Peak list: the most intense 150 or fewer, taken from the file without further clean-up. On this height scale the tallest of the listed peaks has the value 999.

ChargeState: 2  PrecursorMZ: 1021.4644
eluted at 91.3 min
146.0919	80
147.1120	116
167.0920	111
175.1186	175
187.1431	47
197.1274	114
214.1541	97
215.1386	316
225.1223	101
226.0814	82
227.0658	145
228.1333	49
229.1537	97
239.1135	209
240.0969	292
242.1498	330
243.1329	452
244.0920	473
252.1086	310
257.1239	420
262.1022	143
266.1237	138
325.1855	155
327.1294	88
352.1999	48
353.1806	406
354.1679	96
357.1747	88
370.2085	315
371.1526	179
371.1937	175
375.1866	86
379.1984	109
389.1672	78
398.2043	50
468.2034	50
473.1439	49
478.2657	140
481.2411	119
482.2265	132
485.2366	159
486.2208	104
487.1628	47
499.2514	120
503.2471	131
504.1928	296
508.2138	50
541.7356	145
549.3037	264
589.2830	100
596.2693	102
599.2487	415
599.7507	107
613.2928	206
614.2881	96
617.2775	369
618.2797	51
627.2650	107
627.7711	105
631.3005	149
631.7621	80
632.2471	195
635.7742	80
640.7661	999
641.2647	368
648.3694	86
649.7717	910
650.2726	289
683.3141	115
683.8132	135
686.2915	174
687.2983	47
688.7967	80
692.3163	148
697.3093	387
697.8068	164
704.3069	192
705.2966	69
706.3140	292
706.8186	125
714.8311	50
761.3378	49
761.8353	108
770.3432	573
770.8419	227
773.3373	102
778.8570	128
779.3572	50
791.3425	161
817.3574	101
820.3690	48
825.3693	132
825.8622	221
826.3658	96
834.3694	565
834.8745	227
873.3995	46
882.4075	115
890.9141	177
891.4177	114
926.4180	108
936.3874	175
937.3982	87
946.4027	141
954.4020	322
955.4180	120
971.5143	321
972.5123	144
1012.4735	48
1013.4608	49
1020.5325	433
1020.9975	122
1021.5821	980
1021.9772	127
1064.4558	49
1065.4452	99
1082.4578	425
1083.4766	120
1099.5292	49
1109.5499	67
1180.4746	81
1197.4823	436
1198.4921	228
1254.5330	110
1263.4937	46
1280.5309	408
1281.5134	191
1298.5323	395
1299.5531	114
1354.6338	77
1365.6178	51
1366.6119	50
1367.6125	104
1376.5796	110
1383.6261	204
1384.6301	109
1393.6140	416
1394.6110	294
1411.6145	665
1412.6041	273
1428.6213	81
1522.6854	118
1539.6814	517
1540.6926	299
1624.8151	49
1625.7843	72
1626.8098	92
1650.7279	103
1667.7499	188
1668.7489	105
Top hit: HNHDLSSYQDTIQQLEN, almost certain, 99%
Theoretical neutral mass: 2040.9137 Da | Error: +0.3 ppm | Matched intensity: 68% | Cleavages seen: 14 of 16 | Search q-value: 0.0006 | From protein: Neurofilament medium polypeptide (Nefm, P08553) | Species: Mus musculus | Residues the ladder does not order: H1-N2, E16-N17
Identified fragments: internal TI-CO = 187.1431, internal TI-H2O = 197.1274, internal IQ-CO = 214.1541, internal TI = 215.1386, internal LE-H2O = 225.1223, internal IQ = 242.1498, internal LE = 243.1329, y(2)-H2O = 244.0920, b(2) = 252.1086, internal QQ = 257.1239, y(2) = 262.1022, internal QLE-H2O = 353.1806, y(3)-H2O = 357.1747, internal IQQ = 370.2085, b(3)-H2O = 371.1526, internal QLE = 371.1937, y(3) = 375.1866, b(3) = 389.1672, y(4)-H2O = 485.2366, y(4)-NH3 = 486.2208, b(4)-NH3 = 487.1628, internal QQLE = 499.2514, y(4) = 503.2471, b(4) = 504.1928, b(9)²⁺ = 541.7356, a(5) = 589.2830, b(10)²⁺ = 599.2487, b(10)²⁺ 13C = 599.7507, y(5)-H2O = 613.2928, b(5) = 617.2775, b(5) 13C = 618.2797, y(5) = 631.3005, b(11)-H2O²⁺ = 640.7661, b(11)-H2O²⁺ 13C = 641.2647, b(11)²⁺ = 649.7717, b(11)²⁺ 13C = 650.2726, b(6)-H2O = 686.2915, b(6)-H2O 13C = 687.2983, b(12)-H2O²⁺ = 697.3093, b(12)-H2O²⁺ 13C = 697.8068, b(6) = 704.3069, b(12)²⁺ = 706.3140, b(12)²⁺ 13C = 706.8186, b(13)-H2O²⁺ = 761.3378, b(13)-NH3²⁺ = 761.8353, b(13)²⁺ = 770.3432, b(13)²⁺ 13C = 770.8419, b(7)-H2O = 773.3373, b(7) = 791.3425, b(14)-H2O²⁺ = 825.3693, b(14)-NH3²⁺ = 825.8622, b(14)-NH3²⁺ 13C = 826.3658, b(14)²⁺ = 834.3694, b(14)²⁺ 13C = 834.8745, b(15)-NH3²⁺ = 882.4075, b(15)²⁺ = 890.9141, b(15)²⁺ 13C = 891.4177, b(8)-H2O = 936.3874, b(8)-H2O 13C = 937.3982, b(8) = 954.4020, b(9)-H2O = 1064.4558, b(9)-NH3 = 1065.4452, b(9) = 1082.4578, b(10)-NH3 = 1180.4746, b(10) = 1197.4823, b(10) 13C = 1198.4921, b(11)-H2O = 1280.5309, b(11)-NH3 = 1281.5134, b(11) = 1298.5323, a(12) = 1383.6261, a(12) 13C = 1384.6301, b(12)-H2O = 1393.6140, b(12)-H2O 13C = 1394.6110, b(12) = 1411.6145, b(13) = 1539.6814, b(13) 13C = 1540.6926, b(14)-NH3 = 1650.7279, b(14) = 1667.7499, b(14) 13C = 1668.7489

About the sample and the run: The sample derives from Mus musculus. Sample conditions: genotype: wild type. Peptides were generated by digestion with trypsin. Which instrument and fragmentation? Q Exactive Plus and HCD.